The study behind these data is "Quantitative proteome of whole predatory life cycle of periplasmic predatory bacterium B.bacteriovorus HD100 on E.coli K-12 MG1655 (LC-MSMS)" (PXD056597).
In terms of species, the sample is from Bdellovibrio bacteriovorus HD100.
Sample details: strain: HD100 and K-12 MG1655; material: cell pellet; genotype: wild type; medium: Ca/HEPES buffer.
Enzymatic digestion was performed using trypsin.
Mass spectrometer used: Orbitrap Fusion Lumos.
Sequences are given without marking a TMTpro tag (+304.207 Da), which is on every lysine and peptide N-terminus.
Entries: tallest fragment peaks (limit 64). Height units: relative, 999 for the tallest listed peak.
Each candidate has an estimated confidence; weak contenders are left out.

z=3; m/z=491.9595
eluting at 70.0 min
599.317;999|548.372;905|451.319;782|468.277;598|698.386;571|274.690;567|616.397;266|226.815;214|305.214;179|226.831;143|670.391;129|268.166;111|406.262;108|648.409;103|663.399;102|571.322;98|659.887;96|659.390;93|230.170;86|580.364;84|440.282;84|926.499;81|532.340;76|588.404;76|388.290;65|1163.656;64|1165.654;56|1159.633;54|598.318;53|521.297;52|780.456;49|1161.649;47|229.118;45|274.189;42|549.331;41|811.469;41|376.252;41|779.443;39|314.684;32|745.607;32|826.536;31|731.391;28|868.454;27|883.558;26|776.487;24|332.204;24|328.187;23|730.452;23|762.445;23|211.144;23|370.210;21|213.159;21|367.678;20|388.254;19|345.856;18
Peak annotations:
451.319,y1
548.372,y2
274.690,y2++
663.399,y3
332.204,y3++
776.487,y4
468.277,b1
599.317,b2
698.386,b3
811.469,b4
926.499,b5
440.282,a1
571.322,a2
670.391,a3
213.159,internal VL
229.118,internal LD
328.187,internal VLD
305.214,intact tag
ID: YMVLDPK - 99%
Modifications: only the fixed ones; Chemical formula: C56[13C]14H114N10[15N]4O17S; Calculated mass: 1472.8558 Da; Mass error: +0.6 ppm; Share of listed intensity explained: 69%; Bonds covered: 6 of 6; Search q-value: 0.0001; Protein match: Uncharacterized protein (Bd1978, Q6MLM9); Location: 96-102; Species: Bdellovibrio bacteriovorus; Precursor neutral mass: 1472.857 Da